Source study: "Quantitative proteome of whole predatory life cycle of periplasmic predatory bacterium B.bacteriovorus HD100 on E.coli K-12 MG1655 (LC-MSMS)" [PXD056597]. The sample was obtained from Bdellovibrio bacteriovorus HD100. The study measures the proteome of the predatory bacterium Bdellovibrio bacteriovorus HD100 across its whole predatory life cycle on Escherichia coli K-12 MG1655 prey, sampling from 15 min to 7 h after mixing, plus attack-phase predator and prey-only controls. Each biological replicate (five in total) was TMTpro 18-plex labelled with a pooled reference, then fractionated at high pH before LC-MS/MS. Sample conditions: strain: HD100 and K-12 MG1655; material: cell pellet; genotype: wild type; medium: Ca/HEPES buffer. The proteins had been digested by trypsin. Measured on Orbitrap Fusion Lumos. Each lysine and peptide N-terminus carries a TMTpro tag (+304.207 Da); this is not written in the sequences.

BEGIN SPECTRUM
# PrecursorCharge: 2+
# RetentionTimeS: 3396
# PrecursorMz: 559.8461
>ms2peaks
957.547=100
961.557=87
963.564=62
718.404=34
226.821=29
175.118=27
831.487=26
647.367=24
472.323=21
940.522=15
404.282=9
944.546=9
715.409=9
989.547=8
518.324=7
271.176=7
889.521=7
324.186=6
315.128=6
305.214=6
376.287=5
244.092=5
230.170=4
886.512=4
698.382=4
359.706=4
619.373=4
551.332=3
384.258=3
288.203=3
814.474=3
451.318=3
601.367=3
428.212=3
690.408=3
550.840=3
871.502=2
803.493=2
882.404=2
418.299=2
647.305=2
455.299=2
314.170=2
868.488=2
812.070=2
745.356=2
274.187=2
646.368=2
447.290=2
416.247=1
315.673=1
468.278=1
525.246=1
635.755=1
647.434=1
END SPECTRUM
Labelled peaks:
175.118	y1 +R
288.203	y2 +L
472.323	y4 +AL
601.367	y5 +E
715.409	y6 +N
404.282	b1 +V
518.324	b2 +N
647.367	b3 +E
718.404	b4 +A
831.487	b5 +L
271.176	y2-NH3
384.258	y3-NH3
455.299	y4-NH3
698.382	y6-NH3
376.287	a1
619.373	a3
690.408	a4
803.493	a5
550.840	parent-H2O++
551.332	parent-NH3++
314.170	int. EAL
315.128	int. NEA
428.212	int. NEAL
305.214	whole tag
Proposed peptide: VNEALLR
Match confidence: 99%
Mass error: -0.3 ppm
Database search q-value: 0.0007
From protein: Histidinol-phosphate aminotransferase (hisC, P60998)
Residues: 322-328
Taxon: Bdellovibrio bacteriovorus
Neutral mass: 1117.678 Da